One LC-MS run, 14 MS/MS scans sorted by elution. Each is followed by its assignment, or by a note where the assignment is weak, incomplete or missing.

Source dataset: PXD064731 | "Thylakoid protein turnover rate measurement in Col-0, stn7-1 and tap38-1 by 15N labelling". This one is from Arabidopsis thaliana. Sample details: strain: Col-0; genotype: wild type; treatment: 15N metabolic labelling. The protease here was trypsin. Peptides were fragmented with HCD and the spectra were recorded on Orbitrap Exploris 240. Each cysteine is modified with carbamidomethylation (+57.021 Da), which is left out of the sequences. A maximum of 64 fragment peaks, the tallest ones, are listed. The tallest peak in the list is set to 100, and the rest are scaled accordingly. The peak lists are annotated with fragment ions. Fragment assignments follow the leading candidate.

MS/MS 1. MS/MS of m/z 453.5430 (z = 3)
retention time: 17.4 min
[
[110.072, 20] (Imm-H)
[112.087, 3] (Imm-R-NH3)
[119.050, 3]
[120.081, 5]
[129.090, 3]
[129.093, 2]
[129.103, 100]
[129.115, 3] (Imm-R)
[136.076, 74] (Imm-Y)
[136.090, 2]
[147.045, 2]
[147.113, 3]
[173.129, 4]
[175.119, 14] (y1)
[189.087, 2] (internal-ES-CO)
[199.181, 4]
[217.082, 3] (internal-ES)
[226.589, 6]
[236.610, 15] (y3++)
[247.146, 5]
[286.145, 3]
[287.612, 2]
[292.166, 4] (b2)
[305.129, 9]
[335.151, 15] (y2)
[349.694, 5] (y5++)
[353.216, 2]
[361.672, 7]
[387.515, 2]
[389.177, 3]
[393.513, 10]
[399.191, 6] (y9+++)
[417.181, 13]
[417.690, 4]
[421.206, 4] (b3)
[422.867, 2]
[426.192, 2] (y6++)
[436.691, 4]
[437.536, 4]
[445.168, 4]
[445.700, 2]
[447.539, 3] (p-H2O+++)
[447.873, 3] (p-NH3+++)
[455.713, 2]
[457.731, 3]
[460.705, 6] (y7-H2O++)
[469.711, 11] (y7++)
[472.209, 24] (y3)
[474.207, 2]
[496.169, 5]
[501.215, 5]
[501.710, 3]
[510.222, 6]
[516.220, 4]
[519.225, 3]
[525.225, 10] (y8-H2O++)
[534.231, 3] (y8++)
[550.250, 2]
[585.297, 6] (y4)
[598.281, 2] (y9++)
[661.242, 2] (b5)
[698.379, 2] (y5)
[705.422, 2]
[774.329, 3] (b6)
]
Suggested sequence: YKESELIHCR, carrying an aluminium ion in place of three protons (+23.958 Da) at an undetermined site, fairly high, 90%
Precursor neutral mass: 1357.607 Da

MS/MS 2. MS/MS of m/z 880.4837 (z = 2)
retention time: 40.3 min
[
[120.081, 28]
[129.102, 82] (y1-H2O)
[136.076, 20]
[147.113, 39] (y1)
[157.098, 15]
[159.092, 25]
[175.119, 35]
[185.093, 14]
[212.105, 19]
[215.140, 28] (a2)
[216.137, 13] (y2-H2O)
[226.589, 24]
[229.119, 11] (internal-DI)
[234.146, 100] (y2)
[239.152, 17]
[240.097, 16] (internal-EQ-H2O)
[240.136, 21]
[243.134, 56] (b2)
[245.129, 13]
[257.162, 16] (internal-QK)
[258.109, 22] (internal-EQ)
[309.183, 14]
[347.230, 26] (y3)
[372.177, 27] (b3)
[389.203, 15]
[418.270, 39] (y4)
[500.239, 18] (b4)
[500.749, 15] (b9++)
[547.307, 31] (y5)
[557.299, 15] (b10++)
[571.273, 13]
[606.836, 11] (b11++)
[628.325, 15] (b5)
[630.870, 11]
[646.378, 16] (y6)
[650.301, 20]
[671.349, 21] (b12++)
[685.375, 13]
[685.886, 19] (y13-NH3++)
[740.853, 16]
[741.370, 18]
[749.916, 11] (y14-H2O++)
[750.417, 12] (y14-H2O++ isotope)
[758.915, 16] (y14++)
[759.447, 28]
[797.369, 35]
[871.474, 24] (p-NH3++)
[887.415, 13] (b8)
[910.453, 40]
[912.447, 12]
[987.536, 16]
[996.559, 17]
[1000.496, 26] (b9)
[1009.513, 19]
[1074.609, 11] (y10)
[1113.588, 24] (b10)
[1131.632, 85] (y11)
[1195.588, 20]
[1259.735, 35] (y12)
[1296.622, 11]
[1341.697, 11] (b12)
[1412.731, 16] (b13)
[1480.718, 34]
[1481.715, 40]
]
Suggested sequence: LEEQKGSDILVEAISK isolated at M+1, high, 99%
Modifications: none | Precursor neutral mass: 1758.953 Da (M+1 peak) | Order not shown by the fragments: L1-E2, S7-D8

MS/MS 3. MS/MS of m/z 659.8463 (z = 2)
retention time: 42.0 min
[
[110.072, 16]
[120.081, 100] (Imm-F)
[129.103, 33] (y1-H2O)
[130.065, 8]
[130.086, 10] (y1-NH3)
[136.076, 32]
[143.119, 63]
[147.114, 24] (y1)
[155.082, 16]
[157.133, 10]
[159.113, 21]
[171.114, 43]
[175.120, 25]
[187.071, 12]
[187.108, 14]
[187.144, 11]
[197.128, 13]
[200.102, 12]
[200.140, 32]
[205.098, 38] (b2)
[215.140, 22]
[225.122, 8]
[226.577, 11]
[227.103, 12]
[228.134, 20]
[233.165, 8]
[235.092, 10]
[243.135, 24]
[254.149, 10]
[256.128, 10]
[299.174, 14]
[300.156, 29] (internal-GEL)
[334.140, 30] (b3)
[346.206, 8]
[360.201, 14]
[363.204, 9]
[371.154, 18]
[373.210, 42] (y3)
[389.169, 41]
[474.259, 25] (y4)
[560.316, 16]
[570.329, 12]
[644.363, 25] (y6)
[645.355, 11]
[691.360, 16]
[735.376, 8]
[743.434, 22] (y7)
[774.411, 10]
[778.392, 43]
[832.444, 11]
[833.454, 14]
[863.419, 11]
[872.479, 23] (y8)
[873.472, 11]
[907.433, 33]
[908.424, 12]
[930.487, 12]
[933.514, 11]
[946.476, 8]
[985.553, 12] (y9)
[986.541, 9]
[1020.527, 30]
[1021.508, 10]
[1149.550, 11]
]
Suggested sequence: FGELQ(deam)VAVTPEK, high, 99%
Modifications: deamidation on Q5 | Precursor neutral mass: 1317.678 Da | Order not shown by the fragments: F1-G2, A7-V8, P10-E11

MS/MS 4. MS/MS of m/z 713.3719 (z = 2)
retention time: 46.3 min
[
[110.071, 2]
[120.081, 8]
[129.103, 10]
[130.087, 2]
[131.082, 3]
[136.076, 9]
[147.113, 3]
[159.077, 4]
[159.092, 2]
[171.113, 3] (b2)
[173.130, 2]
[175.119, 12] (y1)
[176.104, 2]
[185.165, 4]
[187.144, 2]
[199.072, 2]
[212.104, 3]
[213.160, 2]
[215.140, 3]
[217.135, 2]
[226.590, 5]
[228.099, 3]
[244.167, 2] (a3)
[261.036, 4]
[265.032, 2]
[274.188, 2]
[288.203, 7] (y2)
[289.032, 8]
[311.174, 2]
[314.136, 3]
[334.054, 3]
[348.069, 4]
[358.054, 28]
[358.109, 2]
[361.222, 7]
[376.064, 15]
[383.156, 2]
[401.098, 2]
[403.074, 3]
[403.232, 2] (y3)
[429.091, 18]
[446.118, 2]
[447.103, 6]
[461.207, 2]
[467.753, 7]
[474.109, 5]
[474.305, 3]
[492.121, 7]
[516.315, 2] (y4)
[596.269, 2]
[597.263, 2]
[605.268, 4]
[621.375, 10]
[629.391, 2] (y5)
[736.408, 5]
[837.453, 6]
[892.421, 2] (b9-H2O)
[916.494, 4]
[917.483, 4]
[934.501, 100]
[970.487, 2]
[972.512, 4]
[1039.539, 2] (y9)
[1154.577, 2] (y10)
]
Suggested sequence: LGTDD(-h2o)NAQLLDIR, very low, 30%; else LGTD(-h2o)DNAQLLDIR, very low, 5%
These differ only in where the modification sits.
Precursor neutral mass: 1424.729 Da

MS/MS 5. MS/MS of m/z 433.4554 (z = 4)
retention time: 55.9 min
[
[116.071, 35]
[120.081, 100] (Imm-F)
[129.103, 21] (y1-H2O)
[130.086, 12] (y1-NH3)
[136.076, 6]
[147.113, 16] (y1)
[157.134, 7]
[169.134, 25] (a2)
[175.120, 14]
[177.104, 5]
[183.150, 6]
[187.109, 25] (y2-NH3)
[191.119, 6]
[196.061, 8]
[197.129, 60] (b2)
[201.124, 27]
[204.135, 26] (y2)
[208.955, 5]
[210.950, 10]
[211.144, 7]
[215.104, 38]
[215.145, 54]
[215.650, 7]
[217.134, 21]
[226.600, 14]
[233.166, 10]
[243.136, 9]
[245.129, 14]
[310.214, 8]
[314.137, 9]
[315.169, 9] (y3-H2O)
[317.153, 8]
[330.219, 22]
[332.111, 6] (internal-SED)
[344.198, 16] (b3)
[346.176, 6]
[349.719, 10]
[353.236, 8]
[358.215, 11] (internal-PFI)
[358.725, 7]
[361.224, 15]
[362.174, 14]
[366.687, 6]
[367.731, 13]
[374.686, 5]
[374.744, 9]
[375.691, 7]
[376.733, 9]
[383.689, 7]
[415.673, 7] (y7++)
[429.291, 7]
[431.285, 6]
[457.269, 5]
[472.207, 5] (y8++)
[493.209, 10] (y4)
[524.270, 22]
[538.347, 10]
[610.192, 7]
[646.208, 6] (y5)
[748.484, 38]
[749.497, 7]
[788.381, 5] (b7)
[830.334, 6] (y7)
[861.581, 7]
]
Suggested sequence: VPFISEDIALECEGK with an aluminium ion in place of three protons (+23.958 Da) (unlocalised), fairly high, 90%
Precursor neutral mass: 1729.792 Da

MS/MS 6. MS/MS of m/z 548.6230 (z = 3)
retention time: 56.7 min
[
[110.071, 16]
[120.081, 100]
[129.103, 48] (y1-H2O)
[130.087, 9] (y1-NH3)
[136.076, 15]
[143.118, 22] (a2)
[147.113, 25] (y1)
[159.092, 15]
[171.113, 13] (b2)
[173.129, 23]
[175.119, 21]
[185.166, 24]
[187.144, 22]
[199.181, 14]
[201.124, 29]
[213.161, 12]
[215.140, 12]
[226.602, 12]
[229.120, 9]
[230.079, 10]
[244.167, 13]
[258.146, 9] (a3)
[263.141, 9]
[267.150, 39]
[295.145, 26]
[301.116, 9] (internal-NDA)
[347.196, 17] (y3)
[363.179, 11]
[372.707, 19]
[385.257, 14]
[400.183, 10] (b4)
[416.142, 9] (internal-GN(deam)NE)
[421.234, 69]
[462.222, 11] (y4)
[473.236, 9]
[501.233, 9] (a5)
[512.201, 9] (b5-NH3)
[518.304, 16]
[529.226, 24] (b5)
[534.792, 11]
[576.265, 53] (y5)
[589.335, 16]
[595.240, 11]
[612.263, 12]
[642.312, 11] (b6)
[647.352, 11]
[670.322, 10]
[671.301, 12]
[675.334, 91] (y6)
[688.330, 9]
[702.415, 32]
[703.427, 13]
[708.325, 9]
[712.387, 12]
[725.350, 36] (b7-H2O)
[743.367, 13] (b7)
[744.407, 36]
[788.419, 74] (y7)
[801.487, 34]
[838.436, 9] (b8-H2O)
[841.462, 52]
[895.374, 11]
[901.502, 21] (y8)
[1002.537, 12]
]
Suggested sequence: IGN(deam)NEITILVNDAEK, medium, 65%; else IGNN(deam)EITILVNDAEK, very low, 35%
These differ only in where the modification sits.
Precursor neutral mass: 1642.847 Da

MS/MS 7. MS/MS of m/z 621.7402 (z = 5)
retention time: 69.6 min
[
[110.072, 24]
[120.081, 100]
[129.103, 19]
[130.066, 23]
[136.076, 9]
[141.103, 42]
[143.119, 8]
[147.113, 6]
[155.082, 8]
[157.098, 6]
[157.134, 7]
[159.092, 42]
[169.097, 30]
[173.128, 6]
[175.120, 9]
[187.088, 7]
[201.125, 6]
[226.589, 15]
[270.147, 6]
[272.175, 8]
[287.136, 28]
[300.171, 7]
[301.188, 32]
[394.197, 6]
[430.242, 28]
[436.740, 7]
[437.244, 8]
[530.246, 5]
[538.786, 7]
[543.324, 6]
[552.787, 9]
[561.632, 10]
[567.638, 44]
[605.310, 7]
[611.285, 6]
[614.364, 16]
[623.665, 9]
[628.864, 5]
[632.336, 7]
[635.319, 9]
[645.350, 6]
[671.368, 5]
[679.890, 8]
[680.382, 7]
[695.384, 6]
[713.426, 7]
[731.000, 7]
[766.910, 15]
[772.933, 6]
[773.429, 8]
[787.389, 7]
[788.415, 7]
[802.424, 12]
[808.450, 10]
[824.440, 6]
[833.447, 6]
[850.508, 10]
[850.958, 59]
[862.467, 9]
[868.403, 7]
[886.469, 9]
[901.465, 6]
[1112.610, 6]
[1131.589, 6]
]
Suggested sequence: unknown
Precursor neutral mass: 3103.665 Da

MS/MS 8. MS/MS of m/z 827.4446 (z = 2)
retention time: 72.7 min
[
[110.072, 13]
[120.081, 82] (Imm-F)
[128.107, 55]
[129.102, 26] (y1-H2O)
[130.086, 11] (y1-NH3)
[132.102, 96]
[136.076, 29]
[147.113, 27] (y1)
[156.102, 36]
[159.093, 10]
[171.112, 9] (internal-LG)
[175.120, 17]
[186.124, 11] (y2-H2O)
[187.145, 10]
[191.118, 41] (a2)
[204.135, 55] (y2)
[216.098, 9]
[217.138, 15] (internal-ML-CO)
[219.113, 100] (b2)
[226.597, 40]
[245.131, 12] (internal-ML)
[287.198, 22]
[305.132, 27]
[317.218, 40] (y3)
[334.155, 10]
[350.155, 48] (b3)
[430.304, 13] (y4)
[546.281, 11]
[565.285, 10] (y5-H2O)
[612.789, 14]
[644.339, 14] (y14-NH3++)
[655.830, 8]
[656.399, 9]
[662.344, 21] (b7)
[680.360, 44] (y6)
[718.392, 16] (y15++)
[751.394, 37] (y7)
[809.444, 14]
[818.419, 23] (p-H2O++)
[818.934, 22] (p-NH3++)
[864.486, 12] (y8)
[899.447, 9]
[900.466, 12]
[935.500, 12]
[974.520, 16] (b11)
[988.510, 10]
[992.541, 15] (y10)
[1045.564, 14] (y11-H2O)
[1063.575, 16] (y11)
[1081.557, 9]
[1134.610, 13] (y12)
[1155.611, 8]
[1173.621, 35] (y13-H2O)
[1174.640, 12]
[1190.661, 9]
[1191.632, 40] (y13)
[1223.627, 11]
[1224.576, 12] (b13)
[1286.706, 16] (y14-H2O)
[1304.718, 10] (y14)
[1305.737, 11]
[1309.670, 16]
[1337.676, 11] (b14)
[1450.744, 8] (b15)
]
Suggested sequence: FAMLGAAGAIAPEILGK plus an aluminium ion in place of three protons (+23.958 Da), site not determined, fairly high, 90%
Precursor neutral mass: 1652.875 Da

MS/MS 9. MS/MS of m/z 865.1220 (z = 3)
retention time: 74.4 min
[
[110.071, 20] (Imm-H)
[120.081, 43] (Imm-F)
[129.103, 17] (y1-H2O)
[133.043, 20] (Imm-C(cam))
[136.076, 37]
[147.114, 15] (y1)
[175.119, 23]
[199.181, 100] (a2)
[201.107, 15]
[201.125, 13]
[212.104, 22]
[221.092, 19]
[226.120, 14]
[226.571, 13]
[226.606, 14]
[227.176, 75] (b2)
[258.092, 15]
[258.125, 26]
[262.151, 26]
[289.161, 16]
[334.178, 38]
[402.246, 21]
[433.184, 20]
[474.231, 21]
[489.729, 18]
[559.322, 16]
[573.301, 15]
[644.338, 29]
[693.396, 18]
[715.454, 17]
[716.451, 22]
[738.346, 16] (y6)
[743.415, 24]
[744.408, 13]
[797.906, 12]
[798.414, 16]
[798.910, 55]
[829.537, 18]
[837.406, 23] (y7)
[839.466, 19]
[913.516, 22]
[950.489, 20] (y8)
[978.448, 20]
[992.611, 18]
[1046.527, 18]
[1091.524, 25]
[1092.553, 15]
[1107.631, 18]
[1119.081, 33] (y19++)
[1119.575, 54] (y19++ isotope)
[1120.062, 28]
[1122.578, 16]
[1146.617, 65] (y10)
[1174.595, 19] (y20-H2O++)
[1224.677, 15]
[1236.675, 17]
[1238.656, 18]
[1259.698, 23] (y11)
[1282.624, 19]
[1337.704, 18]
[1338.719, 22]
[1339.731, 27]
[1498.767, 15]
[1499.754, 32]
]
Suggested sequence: LLEPQDCVQHILPVIVNFSQDK isolated at M+1, low, 45%; else LLEPQDCVQ(deam)HILPVIVNFSQDK, very low, 25%; else LLEPQ(deam)DCVQHILPVIVNFSQDK, very low, 20%
Precursor neutral mass: 2592.344 Da (M+1 peak)

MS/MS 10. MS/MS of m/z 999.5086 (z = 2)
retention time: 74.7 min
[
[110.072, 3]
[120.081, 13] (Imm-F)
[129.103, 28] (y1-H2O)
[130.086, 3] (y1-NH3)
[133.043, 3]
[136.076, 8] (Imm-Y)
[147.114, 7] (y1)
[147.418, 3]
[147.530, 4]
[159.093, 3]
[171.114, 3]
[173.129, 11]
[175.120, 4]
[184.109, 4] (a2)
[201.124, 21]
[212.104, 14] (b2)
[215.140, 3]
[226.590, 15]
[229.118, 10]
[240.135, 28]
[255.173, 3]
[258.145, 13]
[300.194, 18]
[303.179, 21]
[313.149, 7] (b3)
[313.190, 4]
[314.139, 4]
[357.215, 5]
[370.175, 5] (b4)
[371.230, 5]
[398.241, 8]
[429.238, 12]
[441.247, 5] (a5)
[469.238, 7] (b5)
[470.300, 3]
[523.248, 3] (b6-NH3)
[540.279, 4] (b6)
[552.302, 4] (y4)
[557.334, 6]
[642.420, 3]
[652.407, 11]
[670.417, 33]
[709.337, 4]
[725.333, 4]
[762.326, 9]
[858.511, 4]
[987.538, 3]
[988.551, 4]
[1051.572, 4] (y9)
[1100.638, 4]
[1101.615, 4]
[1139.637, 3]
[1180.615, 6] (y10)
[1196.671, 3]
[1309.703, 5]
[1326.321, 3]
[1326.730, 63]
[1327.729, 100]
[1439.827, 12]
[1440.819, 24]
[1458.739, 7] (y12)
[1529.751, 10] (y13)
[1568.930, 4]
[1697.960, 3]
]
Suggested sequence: PNTGVAMFESAEIVEYLK, high, 99%
Modifications: none | Precursor neutral mass: 1997.003 Da | Order not shown by the fragments: P1-N2, M7-F8, S10-V14, E15-L17

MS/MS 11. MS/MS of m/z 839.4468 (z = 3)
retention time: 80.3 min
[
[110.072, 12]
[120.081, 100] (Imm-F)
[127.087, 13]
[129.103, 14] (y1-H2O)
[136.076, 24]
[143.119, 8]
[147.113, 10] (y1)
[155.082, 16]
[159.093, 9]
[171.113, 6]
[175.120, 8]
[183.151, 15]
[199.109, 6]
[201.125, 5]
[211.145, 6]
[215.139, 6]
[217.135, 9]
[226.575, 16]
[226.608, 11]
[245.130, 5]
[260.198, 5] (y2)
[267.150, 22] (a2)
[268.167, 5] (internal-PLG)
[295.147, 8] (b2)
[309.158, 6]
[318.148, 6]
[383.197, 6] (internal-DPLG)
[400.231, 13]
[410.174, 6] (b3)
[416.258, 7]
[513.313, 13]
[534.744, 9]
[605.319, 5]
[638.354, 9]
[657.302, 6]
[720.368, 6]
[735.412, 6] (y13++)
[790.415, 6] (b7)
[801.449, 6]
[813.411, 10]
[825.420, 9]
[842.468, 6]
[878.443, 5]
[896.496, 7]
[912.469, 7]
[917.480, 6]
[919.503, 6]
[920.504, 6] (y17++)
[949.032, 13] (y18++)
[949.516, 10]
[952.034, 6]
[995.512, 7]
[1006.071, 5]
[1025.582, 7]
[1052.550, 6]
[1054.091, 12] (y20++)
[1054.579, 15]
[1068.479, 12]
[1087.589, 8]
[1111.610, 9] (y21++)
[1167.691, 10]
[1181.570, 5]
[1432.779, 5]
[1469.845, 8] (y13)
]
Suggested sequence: FFDPLGLAADPEKTAQ(deam)LQLAEIK, low, 45%; else FFDPLGLAADPEKTAQLQ(deam)LAEIK, very low, 35%
These differ only in where the modification sits.
Precursor neutral mass: 2515.319 Da

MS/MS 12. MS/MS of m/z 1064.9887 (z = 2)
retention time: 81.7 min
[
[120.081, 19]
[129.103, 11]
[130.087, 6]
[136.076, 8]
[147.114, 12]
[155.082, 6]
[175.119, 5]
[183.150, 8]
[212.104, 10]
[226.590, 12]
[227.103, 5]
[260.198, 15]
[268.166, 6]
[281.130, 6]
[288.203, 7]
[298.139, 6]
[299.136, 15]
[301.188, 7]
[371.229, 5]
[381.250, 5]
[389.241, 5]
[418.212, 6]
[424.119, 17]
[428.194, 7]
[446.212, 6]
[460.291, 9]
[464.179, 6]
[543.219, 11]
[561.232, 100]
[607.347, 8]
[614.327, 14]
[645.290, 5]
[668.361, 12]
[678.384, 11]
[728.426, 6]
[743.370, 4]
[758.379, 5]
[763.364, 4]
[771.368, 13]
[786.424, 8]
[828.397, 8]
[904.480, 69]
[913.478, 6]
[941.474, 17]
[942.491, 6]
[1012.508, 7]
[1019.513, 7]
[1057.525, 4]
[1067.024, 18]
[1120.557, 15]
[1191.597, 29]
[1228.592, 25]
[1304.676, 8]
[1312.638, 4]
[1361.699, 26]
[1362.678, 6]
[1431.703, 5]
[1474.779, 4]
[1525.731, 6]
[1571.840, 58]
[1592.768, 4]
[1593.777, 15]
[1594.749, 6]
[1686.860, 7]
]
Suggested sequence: unassigned
Precursor neutral mass: 2127.963 Da

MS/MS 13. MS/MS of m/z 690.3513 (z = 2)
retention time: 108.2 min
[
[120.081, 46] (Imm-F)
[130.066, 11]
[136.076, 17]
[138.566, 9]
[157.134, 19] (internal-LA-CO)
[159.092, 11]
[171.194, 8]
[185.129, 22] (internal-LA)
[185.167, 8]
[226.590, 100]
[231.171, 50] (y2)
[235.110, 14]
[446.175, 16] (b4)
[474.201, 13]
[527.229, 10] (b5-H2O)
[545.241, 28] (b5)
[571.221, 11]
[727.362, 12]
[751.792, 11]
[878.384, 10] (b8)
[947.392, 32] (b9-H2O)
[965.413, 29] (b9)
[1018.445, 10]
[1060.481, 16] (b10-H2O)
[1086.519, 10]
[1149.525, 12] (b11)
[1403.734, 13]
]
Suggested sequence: N(deam)AMQVFEGSLALV, medium, 75%; else NAMQ(deam)VFEGSLALV, very low, 15%
These differ only in where the modification sits.
Precursor neutral mass: 1378.688 Da

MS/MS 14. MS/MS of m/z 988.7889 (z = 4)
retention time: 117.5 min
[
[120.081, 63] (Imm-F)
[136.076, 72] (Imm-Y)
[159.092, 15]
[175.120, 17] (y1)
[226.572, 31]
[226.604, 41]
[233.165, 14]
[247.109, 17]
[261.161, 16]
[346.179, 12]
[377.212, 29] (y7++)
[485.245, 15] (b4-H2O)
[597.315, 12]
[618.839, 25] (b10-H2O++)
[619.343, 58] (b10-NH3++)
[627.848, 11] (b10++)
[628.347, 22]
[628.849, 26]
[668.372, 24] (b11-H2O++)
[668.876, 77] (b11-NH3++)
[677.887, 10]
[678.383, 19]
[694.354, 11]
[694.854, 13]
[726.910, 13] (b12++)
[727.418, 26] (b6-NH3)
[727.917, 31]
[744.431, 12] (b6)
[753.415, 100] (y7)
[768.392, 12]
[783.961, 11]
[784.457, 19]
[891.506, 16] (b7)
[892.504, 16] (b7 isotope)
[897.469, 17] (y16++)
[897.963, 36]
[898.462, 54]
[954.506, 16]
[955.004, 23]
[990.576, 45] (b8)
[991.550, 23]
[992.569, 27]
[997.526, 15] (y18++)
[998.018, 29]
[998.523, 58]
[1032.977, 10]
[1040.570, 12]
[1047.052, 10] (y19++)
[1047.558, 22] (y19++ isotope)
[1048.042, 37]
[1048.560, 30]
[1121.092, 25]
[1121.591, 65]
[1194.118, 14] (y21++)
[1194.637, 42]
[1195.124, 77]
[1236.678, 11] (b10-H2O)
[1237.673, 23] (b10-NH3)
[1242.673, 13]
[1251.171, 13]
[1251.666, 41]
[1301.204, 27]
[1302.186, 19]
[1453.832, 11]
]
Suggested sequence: (fo)-M(ox)LTLKLFVYTVVIFFVSLFIFGFLSNDPGRNPGR, very low, 35%
Precursor neutral mass: 3951.126 Da